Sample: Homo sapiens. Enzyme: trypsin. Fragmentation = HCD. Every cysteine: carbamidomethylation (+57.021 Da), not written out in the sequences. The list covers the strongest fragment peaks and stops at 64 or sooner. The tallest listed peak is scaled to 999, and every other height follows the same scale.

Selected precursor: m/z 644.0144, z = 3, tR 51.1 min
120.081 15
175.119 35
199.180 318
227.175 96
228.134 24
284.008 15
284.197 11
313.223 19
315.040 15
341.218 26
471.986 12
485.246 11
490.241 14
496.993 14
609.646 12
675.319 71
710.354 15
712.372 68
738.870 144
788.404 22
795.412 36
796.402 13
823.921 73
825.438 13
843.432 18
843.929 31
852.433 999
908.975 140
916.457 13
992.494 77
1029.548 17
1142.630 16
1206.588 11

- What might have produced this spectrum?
  1. LLGGLGGRVDGFLGQWER: 99%

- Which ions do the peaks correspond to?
  120.081 [imm F], 175.119 [y1], 199.180 [a2], 227.175 [b2], 228.134 [LGG internal], 284.197 [b3], 313.223 [a4], 341.218 [b4], 485.246 [LGQW internal], 490.241 [y3], 675.319 [y5], 710.354 [y12++], 738.870 [y13++], 788.404 [y6], 795.412 [y14++], 823.921 [y15++], 843.432 [y16-H2O++], 843.929 [y16-H2O++ isotope], 852.433 [y16++], 908.975 [y17++], 992.494 [y8], 1142.630 [b12], 1206.588 [y10]